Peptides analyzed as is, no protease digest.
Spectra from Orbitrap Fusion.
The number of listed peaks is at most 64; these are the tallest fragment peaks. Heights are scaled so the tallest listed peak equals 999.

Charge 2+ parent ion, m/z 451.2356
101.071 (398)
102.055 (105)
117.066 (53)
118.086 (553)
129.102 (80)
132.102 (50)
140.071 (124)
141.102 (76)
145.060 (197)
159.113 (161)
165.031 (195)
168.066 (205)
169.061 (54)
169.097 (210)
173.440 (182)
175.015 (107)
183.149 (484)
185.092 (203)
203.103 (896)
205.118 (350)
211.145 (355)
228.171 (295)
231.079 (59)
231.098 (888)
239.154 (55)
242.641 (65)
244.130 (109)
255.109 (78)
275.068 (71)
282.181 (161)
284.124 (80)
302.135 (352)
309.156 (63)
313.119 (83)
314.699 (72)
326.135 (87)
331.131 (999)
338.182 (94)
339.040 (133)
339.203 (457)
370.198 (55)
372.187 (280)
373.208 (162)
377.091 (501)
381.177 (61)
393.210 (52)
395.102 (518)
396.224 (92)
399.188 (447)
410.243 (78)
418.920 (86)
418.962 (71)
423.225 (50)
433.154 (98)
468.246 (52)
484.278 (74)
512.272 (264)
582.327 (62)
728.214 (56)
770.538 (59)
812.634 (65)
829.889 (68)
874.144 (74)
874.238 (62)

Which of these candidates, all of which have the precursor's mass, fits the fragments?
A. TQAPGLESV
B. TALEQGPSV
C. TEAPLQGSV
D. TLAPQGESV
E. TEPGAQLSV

Candidate C. Matching the b and y ions to the spectrum gives 2 for A, 2 for B, 6 for C, 2 for D and 3 for E.

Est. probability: 99%
Fragment matches: 203.103 -> a2, 231.098 -> b2, 118.086 -> y1, 339.203 -> int(PLQ), 399.188 -> b4, 101.071 -> Q immonium, 302.135 -> b3, 205.118 -> y2, 372.187 -> y4-H2O, 512.272 -> b5, 282.181 -> int(APL), 244.130 -> y3-H2O, 102.055 -> E immonium, 396.224 -> int(PLQG), 284.124 -> b3-H2O, 410.243 -> int(APLQ), 484.278 -> a5, 582.327 -> y6-H2O, 381.177 -> b4-H2O